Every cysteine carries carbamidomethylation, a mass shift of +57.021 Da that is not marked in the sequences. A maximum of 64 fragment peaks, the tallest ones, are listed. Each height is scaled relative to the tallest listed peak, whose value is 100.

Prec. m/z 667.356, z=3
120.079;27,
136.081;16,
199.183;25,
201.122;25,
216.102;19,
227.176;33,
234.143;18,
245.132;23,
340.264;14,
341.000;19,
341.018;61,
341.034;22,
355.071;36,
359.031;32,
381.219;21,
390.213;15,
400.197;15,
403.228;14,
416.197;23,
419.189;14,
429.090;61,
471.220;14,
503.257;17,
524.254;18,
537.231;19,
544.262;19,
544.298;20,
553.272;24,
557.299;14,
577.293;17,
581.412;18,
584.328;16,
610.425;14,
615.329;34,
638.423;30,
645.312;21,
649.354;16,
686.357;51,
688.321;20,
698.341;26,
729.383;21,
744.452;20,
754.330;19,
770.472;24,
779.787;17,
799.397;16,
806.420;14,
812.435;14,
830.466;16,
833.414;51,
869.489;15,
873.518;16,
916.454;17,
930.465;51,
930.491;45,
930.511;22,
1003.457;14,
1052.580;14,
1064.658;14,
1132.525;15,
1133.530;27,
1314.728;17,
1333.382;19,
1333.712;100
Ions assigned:
234.143	y2
381.219	y3
686.357	y6
833.414	y7
930.465	y8
1132.525	y10
227.176	b2
340.264	b3
581.412	b6
638.423	b7
1314.728	b13
1052.580	b11-H2O
199.183	a2
120.079	Imm-F
Sequence: ILLLGAGMVSDPFAAYFSK
Assignment confidence: very strong
Modifications: none; Chemical formula: C95H146N20O25S; Monoisotopic mass: 1999.0489 Da; Bond coverage: 10 of 18; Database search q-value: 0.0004

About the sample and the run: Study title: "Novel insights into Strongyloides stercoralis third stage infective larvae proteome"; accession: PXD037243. The sample under study is from Strongyloides stercoralis. The sample: material: infective third-stage larvae (iL3); time: 3 days agar plate culture; extract: RapiGest SF in TEAB lysate, tryptic digest. The digestion used trypsin. Measurements were performed with TripleTOF 5600 as the instrument.